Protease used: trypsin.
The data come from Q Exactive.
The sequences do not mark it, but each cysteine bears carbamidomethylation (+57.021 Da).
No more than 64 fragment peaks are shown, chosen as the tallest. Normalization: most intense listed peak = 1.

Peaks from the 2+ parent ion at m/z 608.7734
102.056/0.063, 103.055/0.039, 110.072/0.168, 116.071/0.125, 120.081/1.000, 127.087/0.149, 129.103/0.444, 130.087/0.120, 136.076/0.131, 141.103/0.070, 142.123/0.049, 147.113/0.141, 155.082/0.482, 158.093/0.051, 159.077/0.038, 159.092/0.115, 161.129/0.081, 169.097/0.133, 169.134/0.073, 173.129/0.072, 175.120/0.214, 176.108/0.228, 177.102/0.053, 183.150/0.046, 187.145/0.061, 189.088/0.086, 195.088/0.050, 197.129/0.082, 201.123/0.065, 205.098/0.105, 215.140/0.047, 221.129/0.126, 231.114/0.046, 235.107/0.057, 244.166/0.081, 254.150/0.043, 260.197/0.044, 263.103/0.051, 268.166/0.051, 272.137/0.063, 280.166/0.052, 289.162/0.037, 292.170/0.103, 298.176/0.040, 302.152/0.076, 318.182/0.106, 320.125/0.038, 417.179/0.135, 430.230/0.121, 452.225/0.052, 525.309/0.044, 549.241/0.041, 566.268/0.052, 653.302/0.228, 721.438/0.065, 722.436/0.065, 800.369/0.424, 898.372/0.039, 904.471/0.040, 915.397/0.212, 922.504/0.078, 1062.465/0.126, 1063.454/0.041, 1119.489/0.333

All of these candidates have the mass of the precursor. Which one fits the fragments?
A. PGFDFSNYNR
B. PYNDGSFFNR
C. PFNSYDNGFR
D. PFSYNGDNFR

PGFDFSNYNR, choice A. A count of matched b and y ions gives 12 for A, 3 for B, 2 for C and 2 for D.

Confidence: confident
Annotation:
mz,ion
175.120,y1
289.162,y2
452.225,y3
566.268,y4
653.302,y5
800.369,y6
915.397,y7
1062.465,y8
1119.489,y9
155.082,b2
302.152,b3
417.179,b4
158.093,y1-NH3
272.137,y2-NH3
549.241,y4-NH3
898.372,y7-NH3
127.087,a2
177.102,int(GF-CO)
205.098,int(GF)
235.107,int(FS)
263.103,int(FD)
320.125,int(GFD)
120.081,Imm-F
136.076,Imm-Y